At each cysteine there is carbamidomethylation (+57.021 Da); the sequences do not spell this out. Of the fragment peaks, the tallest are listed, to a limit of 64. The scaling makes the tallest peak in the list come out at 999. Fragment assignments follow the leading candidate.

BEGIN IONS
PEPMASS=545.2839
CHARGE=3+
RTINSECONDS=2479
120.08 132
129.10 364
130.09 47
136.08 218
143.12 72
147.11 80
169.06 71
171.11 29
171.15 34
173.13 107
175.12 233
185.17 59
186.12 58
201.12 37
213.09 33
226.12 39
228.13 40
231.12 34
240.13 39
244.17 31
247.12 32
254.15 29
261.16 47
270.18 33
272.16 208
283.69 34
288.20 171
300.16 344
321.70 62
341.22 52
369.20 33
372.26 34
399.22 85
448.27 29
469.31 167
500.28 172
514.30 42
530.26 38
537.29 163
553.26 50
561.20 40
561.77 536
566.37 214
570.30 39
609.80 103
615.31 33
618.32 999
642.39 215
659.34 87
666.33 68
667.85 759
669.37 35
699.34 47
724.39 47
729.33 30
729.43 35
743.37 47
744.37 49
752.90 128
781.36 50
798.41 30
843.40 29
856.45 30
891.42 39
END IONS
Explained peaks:
143.12 → internal GL-CO
169.06 → b2-H2O
171.11 → internal GL
175.12 → y1
226.12 → internal PAG
270.18 → internal GLV
272.16 → a3
300.16 → b3
369.20 → y3
399.22 → b4
537.29 → y5
553.26 → y10-NH3++
561.77 → y10++
609.80 → y11-NH3++
618.32 → y11++
659.34 → y12-NH3++
666.33 → y6
667.85 → y12++
724.39 → y13++
752.90 → y14++
781.36 → y7
Likeliest peptide: (ac)-SGLVLGQRDEPAGHR
Estimated confidence: 0.99
Formula: C68H112N24O23; Cleavages seen: 10 of 14; Observed mass: 1632.830 Da

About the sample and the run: The sample derives from Homo sapiens. Experimental condition: clinical group: histologically normal; time: fetal; material: gut; extract: basic reversed-phase peptide fractionation; method: basic reversed-phase fractionation, LTQ Orbitrap Elite; fraction: 05. The peptides come from proteins digested with trypsin. Which fragmentation method? HCD.